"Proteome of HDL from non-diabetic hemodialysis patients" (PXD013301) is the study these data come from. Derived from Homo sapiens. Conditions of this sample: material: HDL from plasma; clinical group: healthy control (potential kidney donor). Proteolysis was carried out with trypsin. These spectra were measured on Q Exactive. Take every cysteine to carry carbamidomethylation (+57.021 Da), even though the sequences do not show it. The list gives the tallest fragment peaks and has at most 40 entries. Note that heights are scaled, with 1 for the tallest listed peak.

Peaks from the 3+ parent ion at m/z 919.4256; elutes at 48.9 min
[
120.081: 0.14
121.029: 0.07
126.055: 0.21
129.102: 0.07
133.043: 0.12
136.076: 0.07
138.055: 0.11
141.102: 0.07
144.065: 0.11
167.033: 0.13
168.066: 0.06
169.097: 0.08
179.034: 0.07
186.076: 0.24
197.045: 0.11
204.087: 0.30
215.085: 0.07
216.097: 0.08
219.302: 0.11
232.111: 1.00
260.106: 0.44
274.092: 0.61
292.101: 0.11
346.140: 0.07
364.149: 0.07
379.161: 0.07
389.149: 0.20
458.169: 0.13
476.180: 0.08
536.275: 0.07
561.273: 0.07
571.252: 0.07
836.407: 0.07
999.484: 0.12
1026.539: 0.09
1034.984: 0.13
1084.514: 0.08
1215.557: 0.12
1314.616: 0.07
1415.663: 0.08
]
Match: CVESLVSQYFQTVTDYGKDLM[Oxidation]EK, probability 0.90
Modified residues: oxidation on M21
Precursor mass error: -6.2 ppm
Intensity explained: 52%
Backbone bonds with an ion: 10 of 22
Protein match: Apolipoprotein A-II (APOA2, P02652)
Residues: 29-51
Organism: Homo sapiens
Precursor neutral mass: 2755.255 Da
Cleavage: one end was not made by the enzyme
Peak annotations:
  232.111 a_2
  260.106 b_2
  389.149 b_3
  120.081 immonium F
  458.169 b_4-H2O
  1034.984 y_17++
  999.484 y_8
  133.043 a_1
  1215.557 y_10
  476.180 b_4
  216.097 int(SQ)
  1084.514 y_18++
  1415.663 y_12
  379.161 int(SQY)
  571.252 b_5-H2O
  136.076 immonium Y
  536.275 y_4
  129.102 y_1-H2O
  1314.616 y_11